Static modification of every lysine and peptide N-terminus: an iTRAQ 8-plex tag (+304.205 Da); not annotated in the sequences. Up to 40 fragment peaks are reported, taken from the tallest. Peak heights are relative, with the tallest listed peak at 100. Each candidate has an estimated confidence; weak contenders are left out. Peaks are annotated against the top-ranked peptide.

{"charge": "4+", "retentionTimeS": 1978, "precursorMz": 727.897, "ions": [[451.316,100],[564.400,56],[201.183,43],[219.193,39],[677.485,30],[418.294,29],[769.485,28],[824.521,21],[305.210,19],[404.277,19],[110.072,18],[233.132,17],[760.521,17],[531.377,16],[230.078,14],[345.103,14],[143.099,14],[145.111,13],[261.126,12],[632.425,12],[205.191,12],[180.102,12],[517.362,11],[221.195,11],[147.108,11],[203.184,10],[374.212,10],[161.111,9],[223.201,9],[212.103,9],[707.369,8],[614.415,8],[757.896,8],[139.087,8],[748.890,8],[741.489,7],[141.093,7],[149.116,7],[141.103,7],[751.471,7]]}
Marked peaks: 451.316 -> y1, 564.400 -> y2, 677.485 -> y3, 824.521 -> y4, 418.294 -> b1, 531.377 -> b2, 632.425 -> b3, 769.485 -> b4, 707.369 -> b10²⁺, 757.896 -> b11²⁺, 760.521 -> y4-CH4SO, 614.415 -> b3-H2O, 751.471 -> b4-H2O, 748.890 -> b11-H2O²⁺, 741.489 -> a4, 212.103 -> internal PN, 230.078 -> internal DN, 233.132 -> internal IM(ox)-CO, 261.126 -> internal IM(ox), 345.103 -> internal DND, 374.212 -> internal IM(ox)L, 110.072 -> Imm-H, 305.210 -> cleaved tag
Matches:
1. IITHPNFN(deam)GNTLDNDIM(ox)LIK (prob. 0.75)
2. IITHPNFNGN(deam)TLDNDIM(ox)LIK (prob. 0.10)
3. IITHPN(deam)FNGNTLDNDIM(ox)LIK (prob. 0.10)
The fragments leave the site open.
Protein: Trypsin (P00761) | Location: 78-97 | Measured neutral mass: 2907.559 Da

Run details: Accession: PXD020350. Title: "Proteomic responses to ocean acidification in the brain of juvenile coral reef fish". Organism: Acanthochromis polyacanthus. Recorded for this sample: material: whole brain; time: juvenile, 5 weeks old; extract: protein, tryptic peptides, SCX fractionated; mixed channels: control and elevated CO2 (short-term, long-term, inter-generational) for sensitive and tolerant parental phenotypes. The proteins had been digested by trypsin. Analysis was carried out on Q Exactive HF.